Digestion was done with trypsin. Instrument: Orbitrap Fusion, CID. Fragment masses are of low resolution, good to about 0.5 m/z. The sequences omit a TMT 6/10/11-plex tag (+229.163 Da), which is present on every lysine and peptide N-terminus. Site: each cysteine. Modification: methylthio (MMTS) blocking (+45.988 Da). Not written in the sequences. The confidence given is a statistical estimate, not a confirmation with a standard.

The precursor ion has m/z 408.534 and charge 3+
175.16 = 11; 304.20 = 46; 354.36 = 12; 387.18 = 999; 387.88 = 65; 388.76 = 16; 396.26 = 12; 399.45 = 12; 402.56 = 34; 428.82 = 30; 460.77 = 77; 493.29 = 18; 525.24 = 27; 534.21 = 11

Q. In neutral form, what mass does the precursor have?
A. A neutral mass of 1222.580 Da follows from (m/z − 1.00728) × 3.

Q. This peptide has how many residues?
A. The peptide has 7 residues.

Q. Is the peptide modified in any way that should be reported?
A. Yes, specifically oxidation on M2.

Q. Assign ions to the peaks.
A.
304.20 → y2
460.77 → b5^2+
525.24 → b6^2+
387.18 → b4-18^2+
402.56 → precursor-18^3+

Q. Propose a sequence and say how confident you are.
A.
* RM(ox)EEEER - 0.90

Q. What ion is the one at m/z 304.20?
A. The identity of the m/z 304.20 peak is y2: the last 2 residues (ER), charge 1+.

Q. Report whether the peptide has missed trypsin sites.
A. 1 skipped, after R1.

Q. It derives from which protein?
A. Plectin (PLEC, Q15149), residues 1480 to 1486.

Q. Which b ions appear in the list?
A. b5 and b6.